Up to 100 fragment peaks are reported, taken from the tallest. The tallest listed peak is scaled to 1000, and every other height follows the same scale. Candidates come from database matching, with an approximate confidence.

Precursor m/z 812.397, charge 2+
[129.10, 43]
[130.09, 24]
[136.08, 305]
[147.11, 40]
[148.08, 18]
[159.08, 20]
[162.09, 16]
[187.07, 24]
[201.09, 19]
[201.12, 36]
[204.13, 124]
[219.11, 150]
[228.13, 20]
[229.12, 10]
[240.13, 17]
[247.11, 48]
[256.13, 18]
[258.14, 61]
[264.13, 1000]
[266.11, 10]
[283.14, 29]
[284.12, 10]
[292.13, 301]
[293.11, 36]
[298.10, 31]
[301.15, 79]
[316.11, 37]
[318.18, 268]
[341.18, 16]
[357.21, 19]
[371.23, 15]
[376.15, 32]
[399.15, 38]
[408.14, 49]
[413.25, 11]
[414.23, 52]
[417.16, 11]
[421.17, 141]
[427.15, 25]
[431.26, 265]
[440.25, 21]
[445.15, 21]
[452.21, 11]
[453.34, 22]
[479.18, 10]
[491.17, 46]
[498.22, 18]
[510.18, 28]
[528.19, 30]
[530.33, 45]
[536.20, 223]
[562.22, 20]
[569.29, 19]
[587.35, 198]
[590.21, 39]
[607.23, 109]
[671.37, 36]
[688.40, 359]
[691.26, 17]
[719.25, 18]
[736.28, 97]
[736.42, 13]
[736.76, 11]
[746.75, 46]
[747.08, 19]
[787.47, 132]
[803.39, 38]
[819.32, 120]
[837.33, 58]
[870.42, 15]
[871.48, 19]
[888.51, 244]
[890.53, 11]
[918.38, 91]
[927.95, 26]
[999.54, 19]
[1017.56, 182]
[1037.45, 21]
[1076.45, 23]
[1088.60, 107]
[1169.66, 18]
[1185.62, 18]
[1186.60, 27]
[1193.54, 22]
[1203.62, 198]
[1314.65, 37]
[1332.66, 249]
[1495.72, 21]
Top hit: (cam)-AYEDAETVTGVINGK
Estimated confidence: 0.80
Assignments: 129.10 = y1-H2O; 130.09 = y1-NH3; 136.08 = Imm-Y; 147.11 = y1; 159.08 = internal TG; 187.07 = internal DA; 201.09 = internal AE; 201.12 = internal TV; 204.13 = y2; 228.13 = internal IN; 240.13 = internal VTG-H2O; 258.14 = internal VTG; 264.13 = a2; 292.13 = b2; 293.11 = internal YE; 298.10 = internal EDA-H2O; 301.15 = y3-NH3; 316.11 = internal EDA; 318.18 = y3; 357.21 = internal VTGV; 371.23 = internal TGVI; 408.14 = internal YED; 413.25 = y4-H2O; 414.23 = y4-NH3; 417.16 = internal DAET; 421.17 = b3; 431.26 = y4; 445.15 = internal EDAE; 479.18 = internal YEDA; 530.33 = y5; 536.20 = b4; 587.35 = y6; 607.23 = b5; 671.37 = y7-NH3; 688.40 = y7; 736.28 = b6; 787.47 = y8; 803.39 = parent-H2O²⁺; 819.32 = b7-H2O; 837.33 = b7; 888.51 = y9; 918.38 = b8-H2O; 999.54 = y10-H2O; 1017.56 = y10; 1037.45 = b9; 1076.45 = b10-H2O; 1088.60 = y11; 1185.62 = y12-H2O; 1186.60 = y12-NH3; 1193.54 = b11; 1203.62 = y12; 1314.65 = y13-H2O; 1332.66 = y13; 1495.72 = y14

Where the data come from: Sample conditions: method: data-dependent acquisition. Digest: trypsin. The experiment used HCD for fragmentation.